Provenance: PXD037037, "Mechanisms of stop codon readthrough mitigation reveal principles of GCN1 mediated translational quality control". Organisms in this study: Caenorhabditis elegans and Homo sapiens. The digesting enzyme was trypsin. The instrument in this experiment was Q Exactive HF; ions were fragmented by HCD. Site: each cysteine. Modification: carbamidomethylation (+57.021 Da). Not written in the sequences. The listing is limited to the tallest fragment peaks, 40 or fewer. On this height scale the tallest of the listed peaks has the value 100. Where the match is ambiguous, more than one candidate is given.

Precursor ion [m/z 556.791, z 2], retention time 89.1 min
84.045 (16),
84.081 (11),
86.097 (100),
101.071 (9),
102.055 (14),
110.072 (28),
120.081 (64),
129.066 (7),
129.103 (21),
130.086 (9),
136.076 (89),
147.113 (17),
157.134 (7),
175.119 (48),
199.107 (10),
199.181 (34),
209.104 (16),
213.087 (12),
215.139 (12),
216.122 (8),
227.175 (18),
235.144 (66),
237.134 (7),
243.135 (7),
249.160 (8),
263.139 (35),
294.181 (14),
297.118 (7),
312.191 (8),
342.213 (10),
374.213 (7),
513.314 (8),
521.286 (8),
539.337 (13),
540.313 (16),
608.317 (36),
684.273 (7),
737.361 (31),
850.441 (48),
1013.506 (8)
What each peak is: imm. E-H2O (84.05), imm. L/I (86.10), int. AG-CO (101.07), imm. E (102.06), imm. F (120.08), int. AG (129.07), imm. Y (136.08), y1 (175.12), int. LE-CO (215.14), a2 (235.14), int. LE (243.14), b2 (263.14), y4 (374.21), y5 (521.29), y6 (608.32), y7 (737.36), y8 (850.44), y9 (1013.51)
Candidate: VYLESFAAGR - almost certain, 99%
Molecular formula: C51H77N13O15
Backbone bonds with an ion: 7 of 9
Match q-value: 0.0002
Protein: Flavin-containing monooxygenase (fmo-3, G5ECJ8)
Residues: 393-402
Organism: Caenorhabditis elegans